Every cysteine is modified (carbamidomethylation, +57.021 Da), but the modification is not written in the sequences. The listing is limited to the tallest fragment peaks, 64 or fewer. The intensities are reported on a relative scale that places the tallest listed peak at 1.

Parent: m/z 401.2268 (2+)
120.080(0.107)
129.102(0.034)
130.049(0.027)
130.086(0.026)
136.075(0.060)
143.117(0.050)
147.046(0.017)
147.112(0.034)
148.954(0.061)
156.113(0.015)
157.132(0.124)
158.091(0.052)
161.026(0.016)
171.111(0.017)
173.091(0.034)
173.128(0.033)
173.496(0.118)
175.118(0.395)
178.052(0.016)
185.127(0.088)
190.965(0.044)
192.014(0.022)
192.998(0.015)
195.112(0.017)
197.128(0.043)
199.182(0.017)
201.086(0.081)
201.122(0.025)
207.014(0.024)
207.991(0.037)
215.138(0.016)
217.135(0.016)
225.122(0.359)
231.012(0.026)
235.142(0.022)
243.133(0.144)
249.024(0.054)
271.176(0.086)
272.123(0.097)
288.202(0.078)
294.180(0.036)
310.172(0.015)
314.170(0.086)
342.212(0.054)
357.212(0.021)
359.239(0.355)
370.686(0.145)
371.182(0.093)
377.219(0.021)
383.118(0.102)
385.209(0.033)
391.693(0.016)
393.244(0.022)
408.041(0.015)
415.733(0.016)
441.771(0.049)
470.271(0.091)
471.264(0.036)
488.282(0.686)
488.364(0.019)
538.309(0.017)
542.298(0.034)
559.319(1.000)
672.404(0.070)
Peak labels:
- b1, 130.049
- int LA-28, 157.132
- y1-17, 158.091
- int AE-28, 173.091
- y1, 175.118
- int LA, 185.127
- int AE, 201.086
- a2, 215.138
- b2-18, 225.122
- b2, 243.133
- y2-17, 271.176
- int AEA, 272.123
- y2, 288.202
- b3, 314.170
- y3-17, 342.212
- y3, 359.239
- int LAEA, 385.209
- y4-18, 470.271
- y4, 488.282
- y5, 559.319
- y6, 672.404
Assignment: (ac)-SLAEAIR
Assignment confidence: 99%
Modified residues: acetylation on the N-terminus; Chemical formula: C34H60N10O12; Explained intensity: 71%; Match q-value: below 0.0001; Protein match: Neutrophil cytosol factor 2 (Ncf2, O70145); Location: 2-8; Organism: Mus musculus; Order not shown by the fragments: none

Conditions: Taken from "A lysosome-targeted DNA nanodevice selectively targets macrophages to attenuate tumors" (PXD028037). Material from Mus musculus was analysed. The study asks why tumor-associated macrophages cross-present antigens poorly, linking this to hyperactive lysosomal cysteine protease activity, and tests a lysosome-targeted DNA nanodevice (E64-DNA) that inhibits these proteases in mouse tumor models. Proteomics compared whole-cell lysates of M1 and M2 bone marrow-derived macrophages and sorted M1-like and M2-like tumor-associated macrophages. Enzyme: trypsin. Instrument and fragmentation method: Orbitrap Fusion Lumos, HCD.